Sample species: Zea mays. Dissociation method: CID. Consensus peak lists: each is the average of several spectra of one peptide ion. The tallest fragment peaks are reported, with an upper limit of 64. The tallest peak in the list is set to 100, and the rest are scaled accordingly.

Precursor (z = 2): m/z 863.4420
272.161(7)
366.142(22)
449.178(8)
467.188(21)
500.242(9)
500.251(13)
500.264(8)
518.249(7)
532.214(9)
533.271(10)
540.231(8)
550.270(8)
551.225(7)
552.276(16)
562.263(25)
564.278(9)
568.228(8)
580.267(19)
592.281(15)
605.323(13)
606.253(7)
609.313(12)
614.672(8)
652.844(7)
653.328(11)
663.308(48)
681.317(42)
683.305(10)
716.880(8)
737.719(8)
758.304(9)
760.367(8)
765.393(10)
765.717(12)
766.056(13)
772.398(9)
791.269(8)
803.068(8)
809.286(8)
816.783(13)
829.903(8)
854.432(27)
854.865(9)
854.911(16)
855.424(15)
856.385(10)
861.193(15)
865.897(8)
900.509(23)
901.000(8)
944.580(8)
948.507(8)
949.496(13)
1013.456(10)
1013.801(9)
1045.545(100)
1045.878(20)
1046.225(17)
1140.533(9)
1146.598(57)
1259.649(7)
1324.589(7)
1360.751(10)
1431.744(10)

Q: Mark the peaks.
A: y4+ at 552.276, y5+ +G at 609.313, y8+ +PIE at 948.507, y9+ +P at 1045.545, y10+ +T at 1146.598, y11+ +L at 1259.649, y12+ +T at 1360.751, y13+ +A at 1431.744, b3+ +YMA at 366.142, b4+ +T at 467.188, b5+ +L at 580.267, b6+ +T at 681.317, y5-NH3+ at 592.281, b4-H2O+ at 449.178, b5-H2O+ at 562.263, b6-H2O+ at 663.308, b7-H2O+ at 760.367, a6+ at 653.328, parent-H2O++ at 854.432, parent-NH3++ at 854.911, parent-NH3++ 13C at 855.424

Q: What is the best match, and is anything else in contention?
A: YMATLTPPIEGYIEK, high